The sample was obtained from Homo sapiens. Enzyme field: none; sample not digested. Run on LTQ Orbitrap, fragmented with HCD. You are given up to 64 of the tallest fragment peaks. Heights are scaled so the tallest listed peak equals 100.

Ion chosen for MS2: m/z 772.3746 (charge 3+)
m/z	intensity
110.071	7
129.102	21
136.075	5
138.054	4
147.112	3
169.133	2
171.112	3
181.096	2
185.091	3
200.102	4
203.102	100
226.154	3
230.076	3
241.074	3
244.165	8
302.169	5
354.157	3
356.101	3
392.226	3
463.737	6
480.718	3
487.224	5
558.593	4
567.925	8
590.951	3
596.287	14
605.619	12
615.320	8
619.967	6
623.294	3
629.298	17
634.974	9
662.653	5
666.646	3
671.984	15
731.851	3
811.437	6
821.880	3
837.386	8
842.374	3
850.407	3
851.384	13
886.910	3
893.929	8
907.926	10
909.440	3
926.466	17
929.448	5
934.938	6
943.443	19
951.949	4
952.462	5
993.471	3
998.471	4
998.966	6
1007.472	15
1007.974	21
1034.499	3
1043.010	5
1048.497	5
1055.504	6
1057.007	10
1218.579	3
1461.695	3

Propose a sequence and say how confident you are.
DNTRKPVDEYKDCHLAQVPS, 99%

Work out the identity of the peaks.
203.102 = y2 +PS, 302.169 = y3 +V, 230.076 = b2 +DN, 487.224 = b4 +TR, 615.320 = b5 +K, 811.437 = b7 +PV, 926.466 = b8 +D, 463.737 = b8++, 1055.504 = b9 +E, 1218.579 = b10 +Y, 1461.695 = b12 +KD, 851.384 = b14++ +CH, 907.926 = b15++ +L, 943.443 = b16++ +A, 1007.472 = b17++ +Q, 1057.007 = b18++ +V, 185.091 = y2-H2O, 837.386 = y8-NH3, 909.440 = b8-NH3, 842.374 = b14-H2O++, 934.938 = b16-NH3++, 998.471 = b17-H2O++, 998.966 = b17-NH3++, 1048.497 = b18-NH3++, 200.102 = int(AQ), 226.154 = int(KP), 241.074 = int(CH), 354.157 = int(CHL), 356.101 = int(DCH), 110.071 = imm(H), 136.075 = imm(Y), 1007.974 = b17++ 13C

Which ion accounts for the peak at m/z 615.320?
The signal at m/z 615.320 corresponds to b5, namely the first 5 residues (DNTRK), charge 1+.

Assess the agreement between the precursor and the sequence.
From the calculated m/z, 772.3743, an error of +0.3 ppm follows.

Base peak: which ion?
m/z 203.102 is y2: the last 2 residues (PS), charge 1+.

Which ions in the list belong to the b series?
b2, b4, b5, b7, b8, b9, b10, b12, b14, b15, b16, b17 and b18.